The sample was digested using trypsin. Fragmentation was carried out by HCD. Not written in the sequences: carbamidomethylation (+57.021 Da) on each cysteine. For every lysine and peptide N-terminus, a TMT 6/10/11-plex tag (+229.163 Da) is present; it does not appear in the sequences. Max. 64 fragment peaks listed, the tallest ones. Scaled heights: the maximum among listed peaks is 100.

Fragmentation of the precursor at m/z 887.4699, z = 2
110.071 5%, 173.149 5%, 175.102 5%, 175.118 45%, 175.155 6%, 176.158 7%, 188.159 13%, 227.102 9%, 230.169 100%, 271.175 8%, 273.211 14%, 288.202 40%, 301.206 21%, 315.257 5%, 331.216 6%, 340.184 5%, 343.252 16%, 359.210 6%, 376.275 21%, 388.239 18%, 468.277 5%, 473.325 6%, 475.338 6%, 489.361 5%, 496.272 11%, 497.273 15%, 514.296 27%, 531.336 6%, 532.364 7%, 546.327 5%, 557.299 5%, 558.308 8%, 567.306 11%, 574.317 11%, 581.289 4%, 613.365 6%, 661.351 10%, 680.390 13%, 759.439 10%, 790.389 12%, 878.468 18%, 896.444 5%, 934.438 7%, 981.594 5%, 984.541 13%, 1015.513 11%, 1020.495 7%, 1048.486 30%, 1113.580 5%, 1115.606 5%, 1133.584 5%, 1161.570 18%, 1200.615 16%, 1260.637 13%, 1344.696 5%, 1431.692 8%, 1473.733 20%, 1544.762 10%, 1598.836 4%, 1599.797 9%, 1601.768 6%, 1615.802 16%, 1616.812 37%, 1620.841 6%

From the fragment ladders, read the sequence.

Charge 2+ and m/z 887.4699 put the neutral mass of the precursor at 1772.925 Da.

y series from the C-terminal end, starting value H2O + H+ (19.018):
y1 175.118: +156.100 = R
y2 288.202: +113.084 = L/I
y4 514.296: +226.094 = a gap consistent with E + P
y5 613.365: +99.069 = V
y? 984.541: +371.176 = a gap (residues unknown)
y? 1113.580: +129.039 = E
y? 1200.615: +87.035 = S
y? 1473.733: +273.118 = a gap consistent with C(+57.02) + L/I, or S + W
Last y -> MH+ (whole peptide): 300.20 = A with the terminal +229.16

b series, N-terminal end first, starting from the mass of a proton (1.007):
b1 301.206: +300.199 = A with the terminal +229.16
b2 388.239: +87.033 = S
b3 574.317: +186.078 = W
b4 661.351: +87.034 = S
b5 790.389: +129.038 = E
b7 934.438: +144.049 = a gap consistent with G + S
b8 1048.486: +114.048 = N
b9 1161.570: +113.084 = L/I
b10 1260.637: +99.067 = V

The steps fix ASWSE[gap 144.049]NLV[gap 226.094]LR, where a mass stands for residues that they leave open. L = Leu or Ile.

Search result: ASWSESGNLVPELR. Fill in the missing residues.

144.049 = SG (calculated 144.053)
226.094 = PE (calculated 226.095)
Total: 1772.926 Da calculated, 1772.925 Da from the precursor.

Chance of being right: 99%
Matched peaks:
175.118,y1+
288.202,y2+
514.296,y4+
613.365,y5+
984.541,y9+
1113.580,y10+
557.299,y10++
1200.615,y11+
1473.733,y13+
301.206,b1+
388.239,b2+
574.317,b3+
661.351,b4+
790.389,b5+
934.438,b7+
1048.486,b8+
1161.570,b9+
1260.637,b10+
271.175,y2-NH3+
497.273,y4-NH3+
273.211,a1+
546.327,a3+
1020.495,a8+
878.468,precursor-H2O++
227.102,PE internal
340.184,PEL internal
230.169,tag ion